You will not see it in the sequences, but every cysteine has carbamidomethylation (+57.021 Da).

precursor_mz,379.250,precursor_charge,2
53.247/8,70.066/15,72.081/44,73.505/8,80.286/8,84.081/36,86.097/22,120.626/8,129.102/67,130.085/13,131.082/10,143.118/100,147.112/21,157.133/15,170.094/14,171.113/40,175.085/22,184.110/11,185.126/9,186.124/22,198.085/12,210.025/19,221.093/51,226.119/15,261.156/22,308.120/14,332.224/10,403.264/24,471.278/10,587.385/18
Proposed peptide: AVAIAGKK (prob. 95%)
Mods: none
Formula: C34H64N10O9
From protein: Small ribosomal subunit protein uS13 (rpsM, P66392)
Protein's organism: Streptococcus pneumoniae
Order taken from the database: A1-V2, A3-I4, G6-K7
What each peak is: 143.118 a2 | 129.102 y1-H2O | 72.081 V immonium | 171.113 b2 | 84.081 K-NH3 immonium | 403.264 y4 | 86.097 L/I immonium | 186.124 int. GK | 147.112 y1 | 587.385 y6 | 157.133 int. AI-CO | 130.085 y1-NH3 | 332.224 y3 | 185.126 int. AI

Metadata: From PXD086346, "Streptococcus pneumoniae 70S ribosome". Sample organism: Streptococcus pneumoniae TIGR4. Recorded for this sample: strain: TIGR4; material: purified 70S ribosome; extract: in-gel trypsin digest, three gel slices. Digested with trypsin. Spectrometer: Q Exactive HF.